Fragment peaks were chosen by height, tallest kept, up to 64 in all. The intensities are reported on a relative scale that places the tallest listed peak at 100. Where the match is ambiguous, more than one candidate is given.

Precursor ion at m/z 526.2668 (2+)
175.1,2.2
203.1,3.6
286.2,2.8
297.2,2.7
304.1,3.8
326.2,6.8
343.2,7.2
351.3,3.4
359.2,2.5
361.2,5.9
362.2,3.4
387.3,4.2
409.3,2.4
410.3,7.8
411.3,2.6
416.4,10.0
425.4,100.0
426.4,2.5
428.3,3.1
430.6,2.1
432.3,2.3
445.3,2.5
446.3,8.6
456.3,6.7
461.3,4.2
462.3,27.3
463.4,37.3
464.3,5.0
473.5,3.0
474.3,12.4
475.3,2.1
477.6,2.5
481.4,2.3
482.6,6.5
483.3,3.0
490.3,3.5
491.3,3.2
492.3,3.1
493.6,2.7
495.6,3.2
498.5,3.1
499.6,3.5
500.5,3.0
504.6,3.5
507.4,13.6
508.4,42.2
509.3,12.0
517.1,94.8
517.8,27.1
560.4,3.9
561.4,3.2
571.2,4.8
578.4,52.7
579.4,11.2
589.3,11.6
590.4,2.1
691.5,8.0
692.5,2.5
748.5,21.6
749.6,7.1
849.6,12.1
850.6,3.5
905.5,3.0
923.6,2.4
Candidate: SDTGIN(+0.98)TSKK (high, 99%)
Mods: deamidation on N6
Precursor mass error: -0.3 ppm
Protein match: Precursor of the S-layer proteins (slpA, Q183M8)
Residues: 471-480
Organism: Clostridioides difficile
Observed mass: 1050.519 Da
Order not shown by the fragments: S1-D2, T7-K9
Matched peaks:
ion	m/z
y_4	463.4
y_5	578.4
y_6	691.5
y_7	748.5
y_8	849.6
y_8²⁺	425.4
b_2	203.1
b_3	304.1
b_4	361.2
b_5	474.3
b_6	589.3
b_9	905.5
y_4-H2O	445.3
y_5-H2O	560.4
y_8-H2O²⁺	416.4
b_3-H2O	286.2
b_4-H2O	343.2
b_5-H2O	456.3
b_6-H2O	571.2
a_2	175.1
y_4-NH3 or a_5	446.3
p-H2O²⁺	517.1
y_4 isotope	464.3
b_5 isotope	475.3
y_5 isotope	579.4
b_6 isotope	590.4
y_6 isotope	692.5
y_7 isotope	749.6
y_8 isotope	850.6

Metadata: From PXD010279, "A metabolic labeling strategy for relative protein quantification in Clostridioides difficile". Species sampled: Clostridioides difficile 630. The study establishes 15N metabolic labeling for relative protein quantification in Clostridioides difficile 630Δerm. Cytosolic proteomes of cells grown in complex medium (BHI) and two minimal media (CDMM, CDCM), harvested in late exponential and early stationary phase in biological triplicates, were spiked with a 15N-labelled heavy standard and compared with label-free quantification (NSAF, LFQ). Recorded for this sample: strain: 630Δerm; material: cells; extract: cytosolic protein fraction; medium: brain heart infusion (BHI) complex medium; time: late exponential phase; internal standard: 15N-labelled cells grown on 15N-CDCM. Proteins were subjected to digestion with trypsin. These are CID spectra acquired on LTQ Orbitrap Velos. Fragments were measured at unit resolution, so match them within 0.5 m/z.